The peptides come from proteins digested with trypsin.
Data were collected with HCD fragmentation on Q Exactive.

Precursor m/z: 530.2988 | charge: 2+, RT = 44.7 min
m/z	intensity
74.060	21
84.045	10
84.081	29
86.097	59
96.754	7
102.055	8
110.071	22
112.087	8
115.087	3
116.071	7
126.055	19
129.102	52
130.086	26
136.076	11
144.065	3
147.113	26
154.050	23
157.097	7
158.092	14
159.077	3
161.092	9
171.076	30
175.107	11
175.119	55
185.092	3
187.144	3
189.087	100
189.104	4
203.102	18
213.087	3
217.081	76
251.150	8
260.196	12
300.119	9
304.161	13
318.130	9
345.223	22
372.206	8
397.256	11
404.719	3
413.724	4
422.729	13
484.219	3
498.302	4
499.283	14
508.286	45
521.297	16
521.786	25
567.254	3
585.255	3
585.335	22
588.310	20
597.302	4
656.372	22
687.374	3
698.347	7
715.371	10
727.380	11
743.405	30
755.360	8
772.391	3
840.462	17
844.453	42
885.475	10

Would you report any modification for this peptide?
No reportable modification.

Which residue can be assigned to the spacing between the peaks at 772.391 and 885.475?
Here the gap is 113.084, a match for leucine or isoleucine (L/I) with its residue mass of 113.084.

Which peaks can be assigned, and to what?
| m/z | ion |
|---|---|
| 175.119 | y1 |
| 345.223 | y3 |
| 588.310 | y5 |
| 203.102 | b2 |
| 715.371 | b6 |
| 772.391 | b7 |
| 885.475 | b8 |
| 158.092 | y1-NH3 |
| 727.380 | y6-NH3 |
| 840.462 | y7-NH3 |
| 185.092 | b2-H2O |
| 698.347 | b6-NH3 |
| 755.360 | b7-NH3 |
| 74.060 | a1 |
| 175.107 | a2 |
| 687.374 | a6 |
| 521.297 | prec-H2O^2 |
| 521.786 | prec-NH3^2 |
| 84.045 | imm. E-H2O |
| 86.097 | imm. L/I |
| 102.055 | imm. E |
| 112.087 | imm. R-NH3 |

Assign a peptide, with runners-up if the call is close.
TTIRNEGLR 0.99

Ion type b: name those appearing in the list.
b2, b6, b7 and b8.

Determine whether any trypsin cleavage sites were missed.
1, located after R4.

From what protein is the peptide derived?
Mitochondrial carnitine/acylcarnitine carrier protein (TRIADDRAFT_25969, B3RXX6, Trichoplax adhaerens), residues 57 to 65.